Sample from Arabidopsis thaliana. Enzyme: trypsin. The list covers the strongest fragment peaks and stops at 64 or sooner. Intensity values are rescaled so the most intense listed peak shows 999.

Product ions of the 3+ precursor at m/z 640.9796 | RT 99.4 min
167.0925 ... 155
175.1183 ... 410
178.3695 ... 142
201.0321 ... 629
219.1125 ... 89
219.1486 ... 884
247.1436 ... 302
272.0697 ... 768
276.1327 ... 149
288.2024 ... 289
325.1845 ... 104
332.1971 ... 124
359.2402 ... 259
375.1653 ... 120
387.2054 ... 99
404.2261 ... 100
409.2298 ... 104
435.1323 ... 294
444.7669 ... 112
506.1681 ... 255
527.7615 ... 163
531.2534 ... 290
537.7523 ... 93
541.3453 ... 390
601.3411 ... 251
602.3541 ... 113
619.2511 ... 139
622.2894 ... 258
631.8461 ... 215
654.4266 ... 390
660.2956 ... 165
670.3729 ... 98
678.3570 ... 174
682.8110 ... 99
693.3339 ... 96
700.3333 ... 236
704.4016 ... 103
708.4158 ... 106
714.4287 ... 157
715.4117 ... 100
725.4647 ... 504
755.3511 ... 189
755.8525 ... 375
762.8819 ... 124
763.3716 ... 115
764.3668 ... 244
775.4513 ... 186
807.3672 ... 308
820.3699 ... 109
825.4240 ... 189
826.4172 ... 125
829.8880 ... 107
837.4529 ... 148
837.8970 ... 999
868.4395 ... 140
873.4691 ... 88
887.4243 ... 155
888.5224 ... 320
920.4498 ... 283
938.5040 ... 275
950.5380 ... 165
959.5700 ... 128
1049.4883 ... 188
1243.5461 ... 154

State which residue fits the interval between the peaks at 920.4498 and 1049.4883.
A residue mass of 129.0426, that of glutamate (E), matches the observed gap of 129.0385.

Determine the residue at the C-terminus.
Arginine, symbol R.

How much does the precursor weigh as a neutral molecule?
The value is 1919.917 Da, the product of (m/z − 1.00728) and 3.

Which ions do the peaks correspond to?
175.12 = y1 +R; 387.21 = y3 +PD; 531.25 = y5 +GS; 660.30 = y6 +E; 807.37 = y7 +F; 920.45 = y8 +I; 1049.49 = y9 +E; 622.29 = y10++ +H(+57.02); 700.33 = y12++ +GV; 764.37 = y13++ +Q; 837.90 = y14++ +F; 887.42 = y15++ +V; 247.14 = b2 +FV; 678.36 = b6; 755.35 = y13-H2O++; 755.85 = y13-NH3++; 219.15 = a2

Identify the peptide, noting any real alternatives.
* FVFQGVH(+57.02)EIFEGSPDR: 0.90

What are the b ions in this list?
b2 and b6.

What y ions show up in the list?
y1, y3, y5, y6, y7, y8, y9, y10, y12, y13, y14 and y15.